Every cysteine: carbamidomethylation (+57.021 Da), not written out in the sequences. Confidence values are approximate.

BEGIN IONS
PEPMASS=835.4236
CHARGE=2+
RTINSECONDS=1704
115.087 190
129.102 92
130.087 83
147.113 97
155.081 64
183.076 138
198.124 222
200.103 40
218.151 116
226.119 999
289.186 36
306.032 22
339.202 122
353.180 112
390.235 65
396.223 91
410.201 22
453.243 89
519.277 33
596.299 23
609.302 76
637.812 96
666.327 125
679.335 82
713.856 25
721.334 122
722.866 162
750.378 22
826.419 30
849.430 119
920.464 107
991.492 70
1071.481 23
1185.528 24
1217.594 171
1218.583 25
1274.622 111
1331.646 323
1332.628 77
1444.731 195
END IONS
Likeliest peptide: (+26.02)-AQLGGPEAAKSDETAAK
How sure: 85%
Close rivals: none
Modifications: an acetaldehyde adduct on the N-terminus | Monoisotopic mass: 1668.8319 Da | Precursor error: +0.5 ppm | Intensity explained: 85% | Bond coverage: 13 of 16 | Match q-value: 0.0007
What each peak is: [(129.102, "y1-18"), (130.087, "y1-17"), (147.113, "y1"), (155.081, "int GP"), (198.124, "a2"), (218.151, "y2"), (226.119, "b2"), (289.186, "y3"), (339.202, "b3"), (390.235, "y4"), (396.223, "b4"), (453.243, "b5"), (519.277, "y5"), (609.302, "y12^2+"), (637.812, "y13^2+"), (666.327, "y14^2+"), (679.335, "b7"), (713.856, "y15-18^2+"), (721.334, "y7"), (722.866, "y15^2+"), (750.378, "b8"), (826.419, "prec-18^2+"), (849.430, "y8"), (920.464, "y9"), (991.492, "y10"), (1217.594, "y12"), (1274.622, "y13"), (1331.646, "y14"), (1444.731, "y15")]

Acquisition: Species sampled: Homo sapiens. Sample details: run type: fraction series; material: kidney cortex biopsy, pooled; fraction: gel slice 19. Proteins were digested with trypsin. Acquisition instrument: Q Exactive HF.